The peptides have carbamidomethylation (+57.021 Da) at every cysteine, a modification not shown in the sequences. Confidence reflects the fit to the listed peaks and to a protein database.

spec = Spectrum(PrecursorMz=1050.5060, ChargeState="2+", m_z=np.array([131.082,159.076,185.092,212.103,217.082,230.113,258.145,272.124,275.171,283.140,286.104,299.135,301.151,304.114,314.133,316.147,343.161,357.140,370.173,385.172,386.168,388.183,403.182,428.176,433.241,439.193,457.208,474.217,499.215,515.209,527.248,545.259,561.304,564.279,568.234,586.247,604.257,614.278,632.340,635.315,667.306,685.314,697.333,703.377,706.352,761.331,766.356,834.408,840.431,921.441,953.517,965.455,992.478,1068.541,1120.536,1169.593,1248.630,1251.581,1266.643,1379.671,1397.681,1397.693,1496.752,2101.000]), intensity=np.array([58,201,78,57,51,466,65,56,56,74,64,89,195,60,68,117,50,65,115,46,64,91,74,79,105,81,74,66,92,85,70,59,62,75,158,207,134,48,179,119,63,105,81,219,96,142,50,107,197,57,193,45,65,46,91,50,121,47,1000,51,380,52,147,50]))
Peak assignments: 275.17 y2 +QK, 433.24 y4 +SA, 561.30 y5 +Q, 632.34 y6 +A, 703.38 y7 +A, 840.43 y8 +H, 953.52 y9 +L, 1068.54 y10 +D, 1169.59 y11 +T, 1266.64 y12 +P, 1496.75 y14 +VM, 159.08 b2 +SA, 230.11 b3 +A, 301.15 b4 +A, 388.18 b5 +S, 604.26 b7 +SE, 258.15 y2-NH3, 1248.63 y12-H2O, 212.10 b3-H2O, 283.14 b4-H2O, 370.17 b5-H2O, 457.21 b6-H2O, 586.25 b7-H2O, 685.31 b8-H2O, 131.08 a2, 217.08 internal SE, 286.10 internal SSE-H2O, 304.11 internal SSE, 314.13 internal PTD, 316.15 internal SEV, 403.18 internal SSEV, 564.28 internal PTDLH, 635.32 internal PTDLHA
Hits: {"SAAASSEVMPTDLHAAQSAQK": "99%"}
PTMs: none
Calculated monoisotopic mass: 2098.9953 Da
Precursor error: +1.0 ppm
Intensity explained: 65%
Bonds covered: 15 of 20
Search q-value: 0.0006
Precursor neutral mass: 2098.997 Da
Stretches of unproven order: S1-A2, S6-E7, V8-M9, S18-A19, Q20-K21

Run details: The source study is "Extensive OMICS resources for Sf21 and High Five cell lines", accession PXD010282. The study covers Spodoptera frugiperda and Trichoplusia ni. The peptides result from digestion with trypsin. Fragment m/z values are singly charged equivalents where a charge could be assigned, and as recorded otherwise.